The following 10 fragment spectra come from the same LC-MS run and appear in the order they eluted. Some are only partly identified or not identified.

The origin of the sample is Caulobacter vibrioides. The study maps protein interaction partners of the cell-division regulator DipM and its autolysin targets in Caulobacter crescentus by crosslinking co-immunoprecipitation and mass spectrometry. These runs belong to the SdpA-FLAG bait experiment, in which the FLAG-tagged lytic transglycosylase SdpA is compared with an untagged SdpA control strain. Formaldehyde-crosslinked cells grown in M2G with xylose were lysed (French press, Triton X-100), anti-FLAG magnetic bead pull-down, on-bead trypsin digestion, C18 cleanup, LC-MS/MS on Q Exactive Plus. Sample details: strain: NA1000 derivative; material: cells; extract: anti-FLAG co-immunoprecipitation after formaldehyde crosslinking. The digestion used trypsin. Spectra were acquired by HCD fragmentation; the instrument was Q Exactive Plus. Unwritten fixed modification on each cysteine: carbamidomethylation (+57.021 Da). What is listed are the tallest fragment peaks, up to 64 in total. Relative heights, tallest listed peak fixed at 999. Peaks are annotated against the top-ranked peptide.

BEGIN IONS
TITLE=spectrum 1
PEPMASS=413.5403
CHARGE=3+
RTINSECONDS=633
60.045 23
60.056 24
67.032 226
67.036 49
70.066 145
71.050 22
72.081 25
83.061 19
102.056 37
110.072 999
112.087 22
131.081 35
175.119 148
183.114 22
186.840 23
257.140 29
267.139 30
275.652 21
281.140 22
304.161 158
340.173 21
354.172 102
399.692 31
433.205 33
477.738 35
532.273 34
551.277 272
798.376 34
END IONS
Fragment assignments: {"175.12": "y_1 +R", "304.16": "y_2 +E", "433.21": "y_3 +E", "532.27": "y_4 +V", "798.38": "y_6 +HE", "399.69": "y_6++", "477.74": "y_7++ +R", "551.28": "y_8++ +F", "354.17": "b_5++", "281.14": "b_4-NH3++", "257.14": "a_2", "72.08": "immonium V", "102.06": "immonium E", "110.07": "immonium H", "112.09": "immonium R-NH3"}
Suggested sequence: HFRHEVEER
Conf.: 0.99
Modified residues: none; Elemental formula: C53H79N19O16; Precursor error: +3.1 ppm

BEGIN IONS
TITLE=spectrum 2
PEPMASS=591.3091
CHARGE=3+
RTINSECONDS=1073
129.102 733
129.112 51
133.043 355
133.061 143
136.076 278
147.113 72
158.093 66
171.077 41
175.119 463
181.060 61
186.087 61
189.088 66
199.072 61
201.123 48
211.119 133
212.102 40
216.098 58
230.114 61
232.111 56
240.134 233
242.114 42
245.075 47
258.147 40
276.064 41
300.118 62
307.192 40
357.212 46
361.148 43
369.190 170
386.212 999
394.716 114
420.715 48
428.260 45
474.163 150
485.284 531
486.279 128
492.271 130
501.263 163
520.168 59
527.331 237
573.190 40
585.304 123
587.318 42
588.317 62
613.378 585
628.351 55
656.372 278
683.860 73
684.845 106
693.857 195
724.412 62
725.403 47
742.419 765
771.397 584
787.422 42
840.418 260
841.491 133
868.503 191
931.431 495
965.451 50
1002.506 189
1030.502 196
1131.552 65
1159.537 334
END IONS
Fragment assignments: {"175.12": "y_1 +R", "386.21": "y_3 +PN", "485.28": "y_4 +V", "613.38": "y_5 +K", "307.19": "y_5++", "742.42": "y_6 +E", "841.49": "y_7 +V", "501.26": "y_8++ +C", "428.26": "b_4", "527.33": "b_5 +V", "656.37": "b_6 +E", "771.40": "b_7 +D", "931.43": "b_8 +C", "1030.50": "b_9 +V", "1159.54": "b_10 +E", "693.86": "b_12++ +KV", "158.09": "y_1-NH3", "369.19": "y_3-NH3", "724.41": "y_6-H2O", "725.40": "y_6-NH3", "211.12": "b_2-NH3", "684.85": "b_12-H2O++", "1002.51": "a_9", "1131.55": "a_10", "585.30": "prec-H2O+++", "201.12": "int. VT", "212.10": "int. PN", "240.13": "int. EK-H2O", "245.08": "int. ED", "258.15": "int. EK", "276.06": "int. DC", "357.21": "int. VEK", "129.11": "immonium R", "133.04": "immonium C(cam)"}
Suggested sequence: ARVTVEDCVEKVPNR
Conf.: 0.99
Modified residues: only the fixed ones; Elemental formula: C73H126N24O25S; Precursor error: +0.5 ppm

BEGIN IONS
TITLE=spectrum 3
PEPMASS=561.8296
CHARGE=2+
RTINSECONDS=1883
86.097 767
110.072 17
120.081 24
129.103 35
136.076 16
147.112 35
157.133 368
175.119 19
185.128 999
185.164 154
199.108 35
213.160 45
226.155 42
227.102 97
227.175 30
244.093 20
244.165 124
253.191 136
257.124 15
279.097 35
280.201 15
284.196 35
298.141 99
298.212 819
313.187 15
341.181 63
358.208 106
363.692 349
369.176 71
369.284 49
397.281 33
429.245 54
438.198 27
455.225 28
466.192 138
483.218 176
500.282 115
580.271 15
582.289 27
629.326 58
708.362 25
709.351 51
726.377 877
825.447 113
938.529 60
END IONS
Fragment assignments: {"147.11": "y_1 +K", "244.17": "y_2 +P", "358.21": "y_3 +N", "429.25": "y_4 +A", "500.28": "y_5 +A", "629.33": "y_6 +E", "726.38": "y_7 +P", "363.69": "y_7++", "825.45": "y_8 +V", "938.53": "y_9 +L", "185.13": "b_2 +AL", "298.21": "b_3 +L", "397.28": "b_4 +V", "129.10": "y_1-H2O", "226.16": "y_2-H2O", "341.18": "y_3-NH3", "708.36": "y_7-H2O", "709.35": "y_7-NH3", "280.20": "b_3-H2O", "157.13": "a_2", "369.28": "a_4", "185.16": "int. LV-CO", "199.11": "int. PE-CO", "213.16": "int. LV", "227.10": "int. PE", "227.18": "int. LL", "257.12": "int. AAN", "298.14": "int. PEA", "369.18": "int. PEAA", "483.22": "int. PEAAN", "580.27": "int. PEAANP", "86.10": "immonium L/I"}
Suggested sequence: ALLVPEAANPK
Conf.: 0.99
Modified residues: none; Elemental formula: C51H87N13O15; Precursor error: +0.2 ppm

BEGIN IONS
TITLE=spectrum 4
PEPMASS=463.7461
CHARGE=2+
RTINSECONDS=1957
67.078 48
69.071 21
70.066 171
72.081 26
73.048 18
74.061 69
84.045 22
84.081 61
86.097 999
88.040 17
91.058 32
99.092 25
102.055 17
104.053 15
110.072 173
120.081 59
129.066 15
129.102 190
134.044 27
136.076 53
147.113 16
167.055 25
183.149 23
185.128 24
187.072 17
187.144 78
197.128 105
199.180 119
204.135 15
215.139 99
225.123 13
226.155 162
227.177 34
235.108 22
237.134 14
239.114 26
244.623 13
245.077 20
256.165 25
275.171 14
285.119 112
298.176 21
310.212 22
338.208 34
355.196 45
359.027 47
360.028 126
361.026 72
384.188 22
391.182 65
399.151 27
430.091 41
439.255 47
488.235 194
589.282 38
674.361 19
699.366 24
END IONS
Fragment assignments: {"134.04": "y_1 +D", "391.18": "y_3 +KE", "488.24": "y_4 +P", "244.62": "y_4++", "589.28": "y_5 +T", "225.12": "b_2 +(pyro)-QI", "338.21": "b_3 +L", "439.26": "b_4 +T", "245.08": "y_2-H2O", "84.05": "a_1", "197.13": "a_2", "310.21": "a_3", "187.14": "int. LT-CO", "199.18": "int. IL-CO", "215.14": "int. LT", "226.16": "int. PK", "227.18": "int. IL", "355.20": "int. PKE", "70.07": "immonium P", "74.06": "immonium T", "84.08": "immonium K-NH3", "86.10": "immonium L/I", "88.04": "immonium D", "102.06": "immonium E"}
Suggested sequence: (pyro)-QILTPKED
Conf.: 0.98
Modified residues: cyclisation to pyroglutamate on the N-terminus; Elemental formula: C41H67N9O15; Precursor error: +2.1 ppm

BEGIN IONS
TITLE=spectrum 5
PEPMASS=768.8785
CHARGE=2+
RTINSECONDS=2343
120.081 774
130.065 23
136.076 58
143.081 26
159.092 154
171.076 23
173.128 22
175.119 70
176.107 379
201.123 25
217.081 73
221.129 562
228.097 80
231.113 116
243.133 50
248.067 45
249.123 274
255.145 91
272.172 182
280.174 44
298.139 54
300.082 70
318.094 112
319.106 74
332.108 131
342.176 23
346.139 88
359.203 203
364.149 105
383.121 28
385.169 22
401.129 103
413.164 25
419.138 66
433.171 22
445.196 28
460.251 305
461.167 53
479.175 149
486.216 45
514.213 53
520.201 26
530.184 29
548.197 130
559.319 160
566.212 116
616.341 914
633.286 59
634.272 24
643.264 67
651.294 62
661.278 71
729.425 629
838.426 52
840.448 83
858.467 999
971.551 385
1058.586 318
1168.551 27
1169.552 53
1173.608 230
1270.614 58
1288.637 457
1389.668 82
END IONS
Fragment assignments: {"175.12": "y_1 +R", "272.17": "y_2 +P", "359.20": "y_3 +S", "460.25": "y_4 +T", "559.32": "y_5 +V", "616.34": "y_6 +G", "729.43": "y_7 +L", "858.47": "y_8 +E", "971.55": "y_9 +I", "1058.59": "y_10 +S", "1173.61": "y_11 +D", "1288.64": "y_12 +D", "249.12": "b_2 +FT", "364.15": "b_3 +D", "479.18": "b_4 +D", "566.21": "b_5 +S", "255.15": "y_2-NH3", "342.18": "y_3-NH3", "231.11": "b_2-H2O", "346.14": "b_3-H2O", "461.17": "b_4-H2O", "548.20": "b_5-H2O", "661.28": "b_6-H2O", "221.13": "a_2", "173.13": "int. SI-CO", "201.12": "int. SI", "217.08": "int. TD", "243.13": "int. IE", "300.08": "int. DDS-H2O", "318.09": "int. DDS", "332.11": "int. TDD", "419.14": "int. TDDS", "445.20": "int. DSIE", "120.08": "immonium F"}
Suggested sequence: FTDDSIELGVTSPR
Conf.: 0.99
Modified residues: none; Elemental formula: C66H105N17O25; Precursor error: -2.8 ppm

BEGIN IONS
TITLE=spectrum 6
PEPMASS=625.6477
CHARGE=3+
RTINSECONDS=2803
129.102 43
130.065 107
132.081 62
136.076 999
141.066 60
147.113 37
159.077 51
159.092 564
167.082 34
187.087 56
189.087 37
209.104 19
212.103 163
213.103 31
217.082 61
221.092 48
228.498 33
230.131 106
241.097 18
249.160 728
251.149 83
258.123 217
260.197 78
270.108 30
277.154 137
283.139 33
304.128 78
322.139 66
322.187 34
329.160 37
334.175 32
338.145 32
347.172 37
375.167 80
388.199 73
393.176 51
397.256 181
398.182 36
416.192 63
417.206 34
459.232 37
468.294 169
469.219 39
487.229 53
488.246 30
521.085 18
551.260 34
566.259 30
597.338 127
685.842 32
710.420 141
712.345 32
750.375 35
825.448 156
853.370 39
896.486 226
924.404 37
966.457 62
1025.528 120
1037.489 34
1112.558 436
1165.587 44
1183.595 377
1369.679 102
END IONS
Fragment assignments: {"147.11": "y_1 +K", "260.20": "y_2 +L", "397.26": "y_3 +H", "468.29": "y_4 +A", "597.34": "y_5 +E", "710.42": "y_6 +L", "825.45": "y_7 +D", "896.49": "y_8 +A", "1025.53": "y_9 +E", "1112.56": "y_10 +S", "1183.60": "y_11 +A", "1369.68": "y_12 +W", "277.15": "b_2 +IY", "334.18": "b_3 +G", "129.10": "y_1-H2O", "1165.59": "y_11-H2O", "712.35": "y_13-NH3++", "488.25": "b_5-H2O", "249.16": "a_2", "141.07": "int. GT-H2O", "159.08": "int. GT", "189.09": "int. SE-CO", "209.10": "int. AH", "217.08": "int. SE", "221.09": "int. YG", "230.13": "int. AW-CO", "251.15": "int. HL", "258.12": "int. AW", "304.13": "int. YGT-H2O", "322.14": "int. YGT", "322.19": "int. AHL", "329.16": "int. AWA", "338.15": "int. EAH", "393.18": "int. YGTA", "416.19": "int. GTAW", "136.08": "immonium Y", "159.09": "immonium W"}
Suggested sequence: IYGTAWASEADLEAHLK
Conf.: 0.99
Modified residues: none; Elemental formula: C85H127N21O27; Precursor error: +0.1 ppm

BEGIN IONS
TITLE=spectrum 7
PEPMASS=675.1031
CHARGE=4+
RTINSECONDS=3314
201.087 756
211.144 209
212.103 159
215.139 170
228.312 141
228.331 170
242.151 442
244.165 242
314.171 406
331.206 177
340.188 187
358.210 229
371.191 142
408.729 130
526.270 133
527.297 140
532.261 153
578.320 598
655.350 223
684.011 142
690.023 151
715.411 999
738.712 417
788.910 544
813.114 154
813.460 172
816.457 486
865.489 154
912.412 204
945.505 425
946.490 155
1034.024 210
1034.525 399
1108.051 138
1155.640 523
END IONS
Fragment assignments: {"715.41": "y_6", "358.21": "y_6++", "816.46": "y_7 +T", "408.73": "y_7++", "945.51": "y_8 +E", "1155.64": "y_10 +PL", "578.32": "y_10++", "1034.02": "y_18++", "738.71": "y_19+++ +F", "242.15": "b_3 +GLA", "371.19": "b_4 +E", "201.09": "int. AE", "211.14": "int. PL", "212.10": "int. PN", "314.17": "int. LAE", "340.19": "int. PLE", "1034.53": "y_18++ isotope"}
Suggested sequence: GLAELFPNWKEEGAPLETPVTKDR
Conf.: 0.90
Modified residues: none; Elemental formula: C122H189N31O38; Precursor error: +0.9 ppm

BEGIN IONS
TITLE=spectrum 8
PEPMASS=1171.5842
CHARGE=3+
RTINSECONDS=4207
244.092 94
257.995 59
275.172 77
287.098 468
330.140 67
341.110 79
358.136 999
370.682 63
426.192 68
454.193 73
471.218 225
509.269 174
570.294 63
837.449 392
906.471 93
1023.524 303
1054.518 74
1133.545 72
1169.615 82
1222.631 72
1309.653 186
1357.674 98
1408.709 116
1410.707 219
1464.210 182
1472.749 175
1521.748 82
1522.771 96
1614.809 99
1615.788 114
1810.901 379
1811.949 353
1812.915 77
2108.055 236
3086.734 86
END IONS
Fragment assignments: {"275.17": "y_3 +GAK", "509.27": "y_5 +SF", "837.45": "y_9", "1023.52": "y_10 +W", "1222.63": "y_12 +AQ", "1309.65": "y_13 +S", "1410.71": "y_14 +T", "1614.81": "y_16 +GF", "1810.90": "y_18 +PV", "2108.06": "y_21 +PSL", "1357.67": "y_26++", "1521.75": "y_29++ +VQT", "287.10": "b_3 +NDG", "358.14": "b_4 +A", "471.22": "b_5 +I", "570.29": "b_6 +V", "341.11": "b_4-NH3", "454.19": "b_5-NH3", "330.14": "a_4", "244.09": "int. DGA"}
Suggested sequence: NDGAIVQTFDDTKPSLPVGFTSAQWGSLASFGAK
Conf.: 0.90
Modified residues: none; Elemental formula: C158H238N40O51; Precursor error: +1.4 ppm

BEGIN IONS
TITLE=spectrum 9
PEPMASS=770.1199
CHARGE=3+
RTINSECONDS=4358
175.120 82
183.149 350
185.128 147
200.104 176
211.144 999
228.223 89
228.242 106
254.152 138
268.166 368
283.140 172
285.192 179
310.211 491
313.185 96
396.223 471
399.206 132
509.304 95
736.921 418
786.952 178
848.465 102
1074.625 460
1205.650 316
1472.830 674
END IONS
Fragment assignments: {"1074.63": "y_10", "1205.65": "y_11 +M", "1472.83": "y_14 +PGI", "736.92": "y_14++", "200.10": "b_3 +AAG", "313.19": "b_4 +I", "396.22": "b_5-H2O", "509.30": "b_6-H2O", "285.19": "a_4", "183.15": "int. IP-CO", "211.14": "int. IP", "254.15": "int. VPG", "268.17": "int. PGI", "310.21": "int. PIV", "399.21": "int. PGIM"}
Suggested sequence: AAGITIPIVPGIMPVTNFAGLKK
Conf.: 0.60

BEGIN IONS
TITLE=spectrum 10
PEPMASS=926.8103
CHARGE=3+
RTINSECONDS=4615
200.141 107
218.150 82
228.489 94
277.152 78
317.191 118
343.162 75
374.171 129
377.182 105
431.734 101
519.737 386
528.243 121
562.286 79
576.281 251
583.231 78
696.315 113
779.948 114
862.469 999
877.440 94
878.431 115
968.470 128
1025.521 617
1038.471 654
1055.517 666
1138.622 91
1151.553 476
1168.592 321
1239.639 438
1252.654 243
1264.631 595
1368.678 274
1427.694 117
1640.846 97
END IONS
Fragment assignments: {"218.15": "y_2 +AK", "862.47": "y_8", "431.73": "y_8++", "1025.52": "y_9 +Y", "1138.62": "y_10 +L", "1252.65": "y_11 +N", "583.23": "b_6", "696.32": "b_7 +I", "1038.47": "b_11", "519.74": "b_11++", "1151.55": "b_12 +I", "576.28": "b_12++", "1264.63": "b_13 +L", "1427.69": "b_14 +Y", "877.44": "b_17++ +VNL", "200.14": "y_2-H2O", "277.15": "int. LY", "343.16": "int. GGID", "374.17": "int. PFE", "377.18": "int. YVN"}
Suggested sequence: AMADHGIGGIDILYVNLYPFEATVAK
Conf.: 0.90
Modified residues: none; Elemental formula: C128H196N30O37S; Precursor error: -0.3 ppm